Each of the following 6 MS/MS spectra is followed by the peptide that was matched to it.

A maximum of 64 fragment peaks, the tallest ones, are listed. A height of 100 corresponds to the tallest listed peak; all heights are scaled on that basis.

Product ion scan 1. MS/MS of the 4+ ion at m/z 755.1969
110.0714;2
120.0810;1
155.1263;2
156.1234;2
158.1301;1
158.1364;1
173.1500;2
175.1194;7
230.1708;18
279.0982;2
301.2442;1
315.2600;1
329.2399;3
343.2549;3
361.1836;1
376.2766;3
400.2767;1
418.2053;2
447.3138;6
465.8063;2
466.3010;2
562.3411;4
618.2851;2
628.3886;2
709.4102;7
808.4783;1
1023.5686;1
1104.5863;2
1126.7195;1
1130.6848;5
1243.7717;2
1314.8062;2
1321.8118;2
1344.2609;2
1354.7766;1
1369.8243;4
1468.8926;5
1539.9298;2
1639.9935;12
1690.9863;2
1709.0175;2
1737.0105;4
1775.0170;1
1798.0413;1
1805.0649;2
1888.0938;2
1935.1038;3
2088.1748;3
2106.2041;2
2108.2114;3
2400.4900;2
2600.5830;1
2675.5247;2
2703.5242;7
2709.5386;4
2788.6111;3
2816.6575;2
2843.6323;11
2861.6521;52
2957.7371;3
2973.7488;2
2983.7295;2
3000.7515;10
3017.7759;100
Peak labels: 120.0810 = imm. F; 230.1708 = intact tag; 315.2600 = a1; 343.2549 = b1; 376.2766 = y1; 447.3138 = y2; 562.3411 = y3; 628.3886 = b4; 709.4102 = y4; 808.4783 = y5; 1023.5686 = y7; 1369.8243 = b9; 1468.8926 = b10; 1539.9298 = b11; 2106.2041 = b16
Best candidate: [TMT6plex]-LIGDAAK[TMT6plex]NQVALNPQNTVFDAK[TMT6plex] picked at isotope +3
Estimated confidence: probable

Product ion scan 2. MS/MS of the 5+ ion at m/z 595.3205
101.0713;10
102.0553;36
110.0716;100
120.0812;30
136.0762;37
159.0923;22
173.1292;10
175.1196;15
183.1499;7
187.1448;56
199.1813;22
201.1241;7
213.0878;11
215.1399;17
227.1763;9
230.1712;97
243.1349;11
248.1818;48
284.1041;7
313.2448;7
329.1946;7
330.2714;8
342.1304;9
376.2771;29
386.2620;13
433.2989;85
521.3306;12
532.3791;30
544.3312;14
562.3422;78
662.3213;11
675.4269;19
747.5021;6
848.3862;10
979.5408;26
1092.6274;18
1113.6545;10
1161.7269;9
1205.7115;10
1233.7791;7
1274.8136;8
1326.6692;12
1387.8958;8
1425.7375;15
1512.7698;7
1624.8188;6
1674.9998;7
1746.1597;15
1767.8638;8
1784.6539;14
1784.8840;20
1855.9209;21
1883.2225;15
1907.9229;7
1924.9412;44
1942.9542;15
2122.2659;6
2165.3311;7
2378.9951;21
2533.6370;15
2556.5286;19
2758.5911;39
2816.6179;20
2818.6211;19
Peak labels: 102.0553 = imm. E; 110.0716 = imm. H; 159.0923 = imm. W; 230.1712 = intact tag; 284.1041 = b2-17; 376.2771 = y1; 433.2989 = y2; 544.3312 = y3-18; 562.3422 = y3; 675.4269 = y4; 1326.6692 = b9; 1425.7375 = b10; 1512.7698 = b11; 1767.8638 = b15-17; 1784.8840 = b15; 1855.9209 = b16; 1924.9412 = b17-18; 1942.9542 = b17
Best candidate: WNTEDK[TMT6plex]VSHVSTGGGASLELLEGK[TMT6plex]
Estimated confidence: probable
Error: +0.2 ppm

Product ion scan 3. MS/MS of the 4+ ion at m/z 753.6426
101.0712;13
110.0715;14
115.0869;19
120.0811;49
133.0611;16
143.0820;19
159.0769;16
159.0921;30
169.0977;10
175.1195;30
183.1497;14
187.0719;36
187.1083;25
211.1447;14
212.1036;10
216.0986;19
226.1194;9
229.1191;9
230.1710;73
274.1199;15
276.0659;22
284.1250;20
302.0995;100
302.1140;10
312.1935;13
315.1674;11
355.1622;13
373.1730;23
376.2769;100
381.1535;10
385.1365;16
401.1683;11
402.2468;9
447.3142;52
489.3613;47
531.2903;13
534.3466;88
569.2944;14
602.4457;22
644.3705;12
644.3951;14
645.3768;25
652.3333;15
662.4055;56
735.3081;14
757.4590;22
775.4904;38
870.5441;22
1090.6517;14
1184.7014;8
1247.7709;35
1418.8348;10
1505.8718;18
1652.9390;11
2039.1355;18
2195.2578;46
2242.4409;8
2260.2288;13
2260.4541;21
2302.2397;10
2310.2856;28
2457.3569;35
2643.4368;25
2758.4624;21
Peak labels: 175.1195 = y1; 230.1710 = intact tag; 276.0659 = b2; 402.2468 = y3; 531.2903 = y4; 644.3705 = y5; 757.4590 = y6; 870.5441 = y7; 1184.7014 = y11
Best candidate: DC[Carbamidomethyl]VGPEVEK[TMT6plex]AC[Carbamidomethyl]ANPAAGSVILLENLR
Estimated confidence: probable
Error: -0.2 ppm

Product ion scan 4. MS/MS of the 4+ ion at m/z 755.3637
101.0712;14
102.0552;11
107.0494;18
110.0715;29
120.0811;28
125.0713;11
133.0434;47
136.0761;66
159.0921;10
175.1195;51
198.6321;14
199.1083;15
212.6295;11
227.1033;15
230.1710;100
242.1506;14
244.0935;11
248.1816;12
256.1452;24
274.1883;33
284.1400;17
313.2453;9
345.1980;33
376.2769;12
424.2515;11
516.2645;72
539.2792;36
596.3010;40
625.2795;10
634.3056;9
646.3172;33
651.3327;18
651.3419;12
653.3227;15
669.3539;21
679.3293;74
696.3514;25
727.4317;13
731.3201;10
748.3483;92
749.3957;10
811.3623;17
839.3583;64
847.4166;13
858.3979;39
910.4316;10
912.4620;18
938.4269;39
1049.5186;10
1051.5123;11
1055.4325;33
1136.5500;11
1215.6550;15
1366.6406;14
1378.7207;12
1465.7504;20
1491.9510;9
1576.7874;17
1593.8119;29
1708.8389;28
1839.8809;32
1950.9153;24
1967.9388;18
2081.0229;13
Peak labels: 101.0712 = imm. Q; 102.0552 = imm. E; 133.0434 = imm. C(cam); 136.0761 = imm. Y; 175.1195 = y1; 230.1710 = intact tag; 242.1506 = int. LQ; 244.0935 = int. DQ; 274.1883 = y2; 345.1980 = b1; 516.2645 = b3; 646.3172 = y5; 651.3327 = a4; 679.3293 = b4; 811.3623 = a5; 839.3583 = b5; 858.3979 = y7; 910.4316 = a6; 938.4269 = b6; 1051.5123 = b7; 1215.6550 = y8; 1378.7207 = y9; 1465.7504 = y10; 1576.7874 = y11-17; 1593.8119 = y11; 1708.8389 = y12; 1839.8809 = y13; 1950.9153 = y14-17; 1967.9388 = y14; 2081.0229 = y15
Best candidate: [TMT6plex]-N[Deamidated]GNYC[Carbamidomethyl]VLQMDQSYK[TMT6plex]PDENEVR
Estimated confidence: probable
Also possible: [TMT6plex]-NGN[Deamidated]YC[Carbamidomethyl]VLQMDQSYK[TMT6plex]PDENEVR (outside chance)
Same sequence; the site is what is uncertain.
Error: -0.3 ppm

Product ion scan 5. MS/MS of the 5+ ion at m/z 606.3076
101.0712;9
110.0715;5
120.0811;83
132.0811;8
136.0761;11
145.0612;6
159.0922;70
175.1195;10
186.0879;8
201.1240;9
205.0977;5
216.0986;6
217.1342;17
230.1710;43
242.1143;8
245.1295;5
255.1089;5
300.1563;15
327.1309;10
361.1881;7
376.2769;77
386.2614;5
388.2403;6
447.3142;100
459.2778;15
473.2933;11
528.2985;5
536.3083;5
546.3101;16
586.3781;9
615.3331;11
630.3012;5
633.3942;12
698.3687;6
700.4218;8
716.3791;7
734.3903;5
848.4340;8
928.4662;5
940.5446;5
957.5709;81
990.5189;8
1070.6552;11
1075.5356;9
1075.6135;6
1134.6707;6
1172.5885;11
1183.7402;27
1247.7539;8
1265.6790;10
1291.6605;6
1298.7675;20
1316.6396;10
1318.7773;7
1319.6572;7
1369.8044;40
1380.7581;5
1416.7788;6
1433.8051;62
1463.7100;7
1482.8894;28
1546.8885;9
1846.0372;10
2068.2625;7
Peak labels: 101.0712 = imm. Q; 120.0811 = imm. F; 145.0612 = b2; 159.0922 = imm. W; 186.0879 = int. GAG; 216.0986 = int. SGA; 230.1710 = intact tag; 242.1143 = b3; 327.1309 = int. PDN; 361.1881 = int. NFV; 376.2769 = y1; 447.3142 = y2; 633.3942 = y3; 990.5189 = b9; 1291.6605 = y21^2+; 1316.6396 = b12; 1463.7100 = b13
Best candidate: SGPFGQIFRPDNFVFGQSGAGNNWAK[TMT6plex]
Estimated confidence: probable
Error: +0.9 ppm

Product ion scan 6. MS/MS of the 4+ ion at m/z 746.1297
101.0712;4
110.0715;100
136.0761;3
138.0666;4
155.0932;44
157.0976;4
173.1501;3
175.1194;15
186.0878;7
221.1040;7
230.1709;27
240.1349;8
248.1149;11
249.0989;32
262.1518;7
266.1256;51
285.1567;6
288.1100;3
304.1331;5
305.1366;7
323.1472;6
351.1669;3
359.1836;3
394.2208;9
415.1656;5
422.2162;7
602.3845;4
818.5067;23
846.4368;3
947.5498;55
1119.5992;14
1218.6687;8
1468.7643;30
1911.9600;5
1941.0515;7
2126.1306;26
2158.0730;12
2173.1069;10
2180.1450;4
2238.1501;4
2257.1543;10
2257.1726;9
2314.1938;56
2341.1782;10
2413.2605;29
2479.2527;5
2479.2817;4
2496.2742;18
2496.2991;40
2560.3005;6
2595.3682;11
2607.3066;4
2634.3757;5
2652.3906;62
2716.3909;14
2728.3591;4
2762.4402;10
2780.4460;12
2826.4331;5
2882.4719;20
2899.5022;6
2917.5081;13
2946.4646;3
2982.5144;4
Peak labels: 101.0712 = imm. Q; 110.0715 = imm. H; 136.0761 = imm. Y; 157.0976 = int. GV; 175.1194 = y1; 186.0878 = int. QG; 230.1709 = intact tag; 248.1149 = b2-18; 249.0989 = b2-17; 266.1256 = b2; 285.1567 = int. QGV; 304.1331 = int. GVM[Oxidation]; 305.1366 = b3-18; 323.1472 = b3; 394.2208 = a4; 422.2162 = b4; 602.3845 = y3-17; 818.5067 = y5; 947.5498 = y6; 1119.5992 = y8; 1218.6687 = y9; 1468.7643 = y11; 1941.0515 = y13; 2126.1306 = y15; 2257.1726 = y16; 2314.1938 = y17; 2413.2605 = y18; 2496.2991 = y19-64; 2560.3005 = y19; 2595.3682 = y20-64; 2652.3906 = y21-64; 2716.3909 = y21; 2780.4460 = y22-64; 2826.4331 = y22-18
Best candidate: HQGVM[Oxidation]VGMGQK[TMT6plex]DSYVGDEAQSK[TMT6plex]R
Estimated confidence: probable
Also possible: HQGVMVGM[Oxidation]GQK[TMT6plex]DSYVGDEAQSK[TMT6plex]R (outside chance)
Same sequence; the site is what is uncertain.
Error: -0.1 ppm

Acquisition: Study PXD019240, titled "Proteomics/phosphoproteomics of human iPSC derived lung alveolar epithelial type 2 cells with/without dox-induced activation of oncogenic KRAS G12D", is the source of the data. The sample comes from Homo sapiens. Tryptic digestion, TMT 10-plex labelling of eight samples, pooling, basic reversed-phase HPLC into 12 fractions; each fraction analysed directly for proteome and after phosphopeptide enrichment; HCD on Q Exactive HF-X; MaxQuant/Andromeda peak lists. For digestion, trypsin was used. The data come from Q Exactive HF-X. Fragment peaks have been charge-reduced to 1+ wherever their charge could be determined.